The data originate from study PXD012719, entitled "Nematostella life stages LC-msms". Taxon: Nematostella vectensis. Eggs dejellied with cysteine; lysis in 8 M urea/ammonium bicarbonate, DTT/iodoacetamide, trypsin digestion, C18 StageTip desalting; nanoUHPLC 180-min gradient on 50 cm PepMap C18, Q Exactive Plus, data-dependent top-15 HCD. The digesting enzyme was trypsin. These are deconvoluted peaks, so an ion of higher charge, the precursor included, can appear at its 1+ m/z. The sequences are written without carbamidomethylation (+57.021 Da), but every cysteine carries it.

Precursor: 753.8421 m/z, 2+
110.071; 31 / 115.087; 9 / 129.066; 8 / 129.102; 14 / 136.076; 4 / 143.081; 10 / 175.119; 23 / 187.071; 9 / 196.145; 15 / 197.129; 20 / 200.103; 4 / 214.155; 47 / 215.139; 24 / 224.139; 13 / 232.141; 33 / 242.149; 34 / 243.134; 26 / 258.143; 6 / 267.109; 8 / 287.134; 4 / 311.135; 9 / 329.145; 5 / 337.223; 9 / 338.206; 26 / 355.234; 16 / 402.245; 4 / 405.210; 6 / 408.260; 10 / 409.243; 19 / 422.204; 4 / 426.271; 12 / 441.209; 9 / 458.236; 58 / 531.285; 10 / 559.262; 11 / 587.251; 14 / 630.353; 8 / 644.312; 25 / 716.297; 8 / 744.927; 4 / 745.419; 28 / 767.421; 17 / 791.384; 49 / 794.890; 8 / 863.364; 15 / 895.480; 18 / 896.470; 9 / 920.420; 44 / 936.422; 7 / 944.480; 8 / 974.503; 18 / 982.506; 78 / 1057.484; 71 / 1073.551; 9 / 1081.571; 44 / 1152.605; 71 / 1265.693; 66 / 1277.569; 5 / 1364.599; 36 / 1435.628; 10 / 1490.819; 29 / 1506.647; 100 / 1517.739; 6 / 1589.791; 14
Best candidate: AASGYHEFWPEGR - 0.99
Modifications: none
Theoretical neutral mass: 1505.6688 Da
Precursor mass error: +0.6 ppm
Explained intensity: 34%
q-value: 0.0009
Protein match: Arginine kinase 1 (NEMVEDRAFT_v1g79604, A7RER2)
Residues: 220-232
Taxon: Nematostella vectensis
Fragment matches:
Imm-H: 110.071
a2: 115.087
Imm-Y: 136.076
b2: 143.081
y1: 175.119
y2: 232.141
b4: 287.134
y4-NH3: 441.209
y4: 458.236
a6: 559.262
b6: 587.251
y5: 644.312
b7: 716.297
y6: 791.384
b8: 863.364
y7: 920.420
y8: 1057.484
y10: 1277.569
y11: 1364.599
y12: 1435.628